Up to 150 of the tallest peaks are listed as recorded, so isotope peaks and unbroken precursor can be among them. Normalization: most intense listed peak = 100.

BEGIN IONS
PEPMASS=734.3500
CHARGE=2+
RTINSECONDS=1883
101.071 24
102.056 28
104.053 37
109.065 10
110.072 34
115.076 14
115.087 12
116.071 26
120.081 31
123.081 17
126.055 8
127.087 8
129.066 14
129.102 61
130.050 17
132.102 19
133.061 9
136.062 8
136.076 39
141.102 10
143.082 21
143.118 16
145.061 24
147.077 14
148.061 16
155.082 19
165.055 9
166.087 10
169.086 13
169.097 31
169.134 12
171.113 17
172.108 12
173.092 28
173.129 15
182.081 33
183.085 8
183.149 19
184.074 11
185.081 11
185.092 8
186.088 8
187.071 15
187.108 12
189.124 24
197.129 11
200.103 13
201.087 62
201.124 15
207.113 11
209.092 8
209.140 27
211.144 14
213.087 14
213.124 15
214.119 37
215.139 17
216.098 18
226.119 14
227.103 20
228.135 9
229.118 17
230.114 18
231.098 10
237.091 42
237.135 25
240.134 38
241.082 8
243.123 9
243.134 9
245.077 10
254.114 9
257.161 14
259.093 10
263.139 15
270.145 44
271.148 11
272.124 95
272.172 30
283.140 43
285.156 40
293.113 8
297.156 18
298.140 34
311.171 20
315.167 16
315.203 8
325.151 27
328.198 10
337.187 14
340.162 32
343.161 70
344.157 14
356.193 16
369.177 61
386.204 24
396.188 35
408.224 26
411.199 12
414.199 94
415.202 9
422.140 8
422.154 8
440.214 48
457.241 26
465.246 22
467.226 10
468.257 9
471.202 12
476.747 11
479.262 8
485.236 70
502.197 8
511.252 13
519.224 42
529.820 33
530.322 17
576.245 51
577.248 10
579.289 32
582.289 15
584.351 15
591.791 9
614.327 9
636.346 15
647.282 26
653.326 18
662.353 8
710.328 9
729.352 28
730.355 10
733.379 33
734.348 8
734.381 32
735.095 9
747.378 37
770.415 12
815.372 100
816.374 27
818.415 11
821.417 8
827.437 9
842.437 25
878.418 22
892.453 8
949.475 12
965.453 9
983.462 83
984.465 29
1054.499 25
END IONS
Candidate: AEAAAAPAPAAGPGQMS
Certainty: 99%
Also possible: nothing close
Mods: none
Formula: C61H98N18O22S
Explained intensity: 46%
Bonds covered: 11 of 16
From protein: ATP synthase F(1) complex subunit delta, mitochondrial (Atp5f1d, Q9D3D9)
Position in protein: 23-39
Residues the ladder does not order: A1-E2, P9-A10, P13-Q15, M16-S17
Matched peaks: [(101.07, "imm Q"), (102.06, "imm E"), (104.05, "imm M"), (173.09, "a2"), (200.10, "internal AAG"), (201.09, "b2"), (214.12, "internal AAA"), (226.12, "internal AGP"), (237.09, "y2"), (240.13, "internal AAP"), (254.11, "b3-H2O"), (272.12, "b3"), (283.14, "internal PGQ"), (285.16, "internal AAAA"), (297.16, "internal PAAG"), (311.17, "internal AAAP"), (315.17, "a4"), (325.15, "b4-H2O"), (337.19, "internal APAP"), (340.16, "internal GPGQ"), (343.16, "b4"), (386.20, "a5"), (396.19, "b5-H2O"), (408.22, "internal PAPAA"), (414.20, "b5"), (415.20, "b5 M+1"), (457.24, "a6"), (465.25, "internal PAPAAG"), (467.23, "b6-H2O"), (485.24, "b6"), (502.20, "y5-NH3"), (519.22, "y5"), (576.25, "y6"), (577.25, "y6 M+1"), (582.29, "b7"), (647.28, "y7"), (653.33, "b8"), (734.35, "parent^2"), (815.37, "y9"), (816.37, "y9 M+1"), (821.42, "b10"), (892.45, "b11"), (949.48, "b12"), (965.45, "y11-H2O"), (983.46, "y11"), (984.47, "y11 M+1"), (1054.50, "y12")]

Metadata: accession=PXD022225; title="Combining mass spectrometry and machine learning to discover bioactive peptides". Sample organism: Mus musculus. Heat-stabilized tissue extracted with 0.5% acetic acid or 6 M urea, 10 kDa MWCO filtration, C8 StageTips, no reduction/alkylation; nano-LC C18 160 min gradient on Q Exactive/QE HF, top6 HCD DDA. The spectra come from peptides that were not subjected to protease digestion. Peptide fragmentation: HCD.